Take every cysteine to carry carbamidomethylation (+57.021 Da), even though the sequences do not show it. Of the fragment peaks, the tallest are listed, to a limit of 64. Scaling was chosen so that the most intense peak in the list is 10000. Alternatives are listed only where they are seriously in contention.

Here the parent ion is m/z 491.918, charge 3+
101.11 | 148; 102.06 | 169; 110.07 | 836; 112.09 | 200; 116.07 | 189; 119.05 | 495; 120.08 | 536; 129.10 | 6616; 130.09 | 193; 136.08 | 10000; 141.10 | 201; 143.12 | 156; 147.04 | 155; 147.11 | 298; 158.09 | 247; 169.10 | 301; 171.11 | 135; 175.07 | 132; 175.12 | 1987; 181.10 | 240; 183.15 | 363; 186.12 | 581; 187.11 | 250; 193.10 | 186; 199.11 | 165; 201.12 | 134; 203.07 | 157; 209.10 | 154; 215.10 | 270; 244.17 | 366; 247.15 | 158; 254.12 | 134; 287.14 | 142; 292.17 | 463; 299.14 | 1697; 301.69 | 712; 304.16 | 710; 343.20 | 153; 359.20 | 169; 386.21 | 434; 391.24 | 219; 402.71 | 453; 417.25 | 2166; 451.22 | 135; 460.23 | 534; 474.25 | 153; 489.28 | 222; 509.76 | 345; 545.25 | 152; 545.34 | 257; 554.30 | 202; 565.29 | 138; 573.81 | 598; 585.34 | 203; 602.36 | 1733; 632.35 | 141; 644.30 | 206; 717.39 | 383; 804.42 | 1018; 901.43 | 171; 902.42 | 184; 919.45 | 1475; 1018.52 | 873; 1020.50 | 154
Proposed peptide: YYKVDSDGKIER via the M+1 peak
Conf.: high, 90%
Mods: none
Molecular formula: C65H101N17O22
Calculated monoisotopic mass: 1471.7307 Da
Share of listed intensity explained: 68%
Precursor neutral mass: 1472.732 Da (M+1 peak)
Stretches of unproven order: none
Assignments:
101.11  imm K
102.06  imm E
112.09  imm R-NH3
136.08  imm Y
158.09  y1-NH3
175.07  int(DS-CO)
175.12  y1
186.12  int(GK)
187.11  int(VD-CO)
203.07  int(DS)
215.10  int(VD)
287.14  y2-NH3
292.17  int(YK)
299.14  a2
301.69  y5²⁺
304.16  y2
343.20  int(KVD)
359.20  y6²⁺
402.71  y7²⁺
417.25  y3
451.22  y8-H2O²⁺
460.23  y8²⁺
509.76  y9²⁺
545.34  y4
554.30  b4
565.29  y10-NH3²⁺
573.81  y10²⁺
585.34  y5-NH3
602.36  y5
717.39  y6
804.42  y7
902.42  y8-NH3
919.45  y8
1018.52  y9

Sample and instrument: The sample originates from Neurospora crassa. Protease for the digest: trypsin. The instrument was Q Exactive.